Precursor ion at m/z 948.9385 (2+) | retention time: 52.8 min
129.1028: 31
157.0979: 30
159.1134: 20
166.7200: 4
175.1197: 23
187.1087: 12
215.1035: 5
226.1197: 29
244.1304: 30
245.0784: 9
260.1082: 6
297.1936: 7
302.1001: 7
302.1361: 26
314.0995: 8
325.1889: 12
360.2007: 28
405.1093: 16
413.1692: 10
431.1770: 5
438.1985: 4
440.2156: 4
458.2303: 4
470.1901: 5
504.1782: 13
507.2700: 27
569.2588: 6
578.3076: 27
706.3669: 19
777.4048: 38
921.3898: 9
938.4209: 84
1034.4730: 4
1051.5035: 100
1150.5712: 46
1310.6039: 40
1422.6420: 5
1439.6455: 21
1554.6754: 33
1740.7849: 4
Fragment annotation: 175.1197 is y1; 360.2007 is y3; 507.2700 is y4; 578.3076 is y5; 938.4209 is y8; 1051.5035 is y9; 1150.5712 is y10; 1310.6039 is y11; 1439.6455 is y12; 1554.6754 is y13; 1740.7849 is y15; 157.0979 is b2; 244.1304 is b3; 458.2303 is b5; 921.3898 is y8-17; 1034.4730 is y9-17; 226.1197 is b3-18; 325.1889 is b4-18; 440.2156 is b5-18; 569.2588 is b6-18; 129.1028 is a2; 159.1134 is int(VS-28); 187.1087 is int(VS); 215.1035 is int(VD); 245.0784 is int(DE); 260.1082 is int(C[+57.0215]V); 302.1361 is int(SVD); 405.1093 is int(DEC[+57.0215]); 431.1770 is int(SVDE); 504.1782 is int(VDEC[+57.0215])
Plausible peptides:
1. GVSVDEC[+57.0215]VLC[+57.0215]AQ[+0.9840]AFGQR (secure)
Precursor mass error: +6.3 ppm | Intensity explained: 87% | Cleavages seen: 12 of 16 | From protein: Formimidoyltransferase-cyclodeaminase (FTCD, O95954) | Taxon: Homo sapiens | Precursor neutral mass: 1895.862 Da | Order not shown by the fragments: G1-V2, C10-Q12, G15-Q16

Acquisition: This sample is of Homo sapiens origin. Proteolytic enzyme: trypsin. Fragmentation technique: HCD.